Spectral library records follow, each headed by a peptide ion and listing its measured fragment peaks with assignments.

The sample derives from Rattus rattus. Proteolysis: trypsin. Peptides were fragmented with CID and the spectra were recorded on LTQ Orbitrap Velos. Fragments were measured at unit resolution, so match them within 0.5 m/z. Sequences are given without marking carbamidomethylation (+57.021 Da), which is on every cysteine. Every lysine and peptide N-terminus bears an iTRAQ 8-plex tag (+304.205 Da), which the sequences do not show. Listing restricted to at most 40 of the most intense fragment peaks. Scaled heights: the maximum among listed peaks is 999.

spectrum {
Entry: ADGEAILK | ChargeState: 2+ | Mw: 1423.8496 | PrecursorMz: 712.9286
|| mass || Relative || Annotation ||
|| 201.19 || 82 ||  ||
|| 376.43 || 218 || b1 ||
|| 451.44 || 319 || y1 ||
|| 490.30 || 58 ||  ||
|| 491.31 || 999 || b2 ||
|| 492.35 || 126 || b2 M+1 ||
|| 548.30 || 101 || b3 ||
|| 564.46 || 232 || y2 ||
|| 565.40 || 61 || y2 M+1 ||
|| 677.52 || 374 || y3 or b4 ||
|| 678.53 || 68 ||  ||
|| 679.78 || 65 ||  ||
|| 748.53 || 436 || y4 ||
|| 749.63 || 88 || y4 M+1 ||
|| 861.56 || 312 || b6 ||
|| 862.53 || 140 || b6 M+1 ||
|| 915.37 || 118 ||  ||
|| 916.35 || 69 ||  ||
|| 933.77 || 61 ||  ||
|| 934.72 || 837 || y6 ||
|| 935.67 || 292 || y6 M+1 ||
|| 956.70 || 82 || b7-H2O ||
|| 974.66 || 323 || b7 ||
|| 975.71 || 110 || b7 M+1 ||
|| 991.68 || 105 ||  ||
|| 992.72 || 59 ||  ||
|| 996.39 || 60 ||  ||
|| 1049.70 || 215 || y7 ||
|| 1050.69 || 98 || y7 M+1 ||
|| 1102.71 || 93 ||  ||
|| 1119.72 || 67 ||  ||
|| 1120.70 || 730 ||  ||
|| 1121.71 || 342 ||  ||
|| 1204.69 || 102 ||  ||
|| 1205.74 || 83 ||  ||
|| 1206.72 || 217 ||  ||
|| 1207.77 || 98 ||  ||
|| 1278.80 || 65 ||  ||
|| 1280.82 || 74 ||  ||
|| 1282.81 || 79 ||  ||
}
Estimated probability: 99%